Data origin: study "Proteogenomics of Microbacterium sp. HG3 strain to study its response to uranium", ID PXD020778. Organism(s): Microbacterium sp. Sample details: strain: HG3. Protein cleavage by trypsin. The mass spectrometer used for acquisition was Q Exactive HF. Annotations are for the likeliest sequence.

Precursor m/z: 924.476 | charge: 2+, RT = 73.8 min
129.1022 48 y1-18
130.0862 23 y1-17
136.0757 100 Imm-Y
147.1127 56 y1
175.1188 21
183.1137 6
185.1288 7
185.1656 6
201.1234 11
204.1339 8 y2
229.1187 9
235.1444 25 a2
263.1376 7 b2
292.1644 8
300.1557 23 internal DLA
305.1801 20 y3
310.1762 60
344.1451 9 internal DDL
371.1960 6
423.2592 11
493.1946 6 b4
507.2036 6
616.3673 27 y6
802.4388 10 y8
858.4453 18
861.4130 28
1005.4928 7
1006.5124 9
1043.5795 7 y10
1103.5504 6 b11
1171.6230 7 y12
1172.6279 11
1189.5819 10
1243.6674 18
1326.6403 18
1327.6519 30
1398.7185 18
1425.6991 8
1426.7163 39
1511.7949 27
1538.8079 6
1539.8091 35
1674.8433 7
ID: YVDDLAGALQGEPTITGK
Estimated confidence: very strong
Monoisotopic mass: 1846.9313 Da; Cleavages seen: 10 of 17; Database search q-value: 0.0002
Probable second peptide in the scan: RLYPNVDFYTGVIYK (2+), giving 310.1762 is y2, 423.2592 is y3, 858.4453 is b7, 1326.6403 is b11, 1538.8079 is b13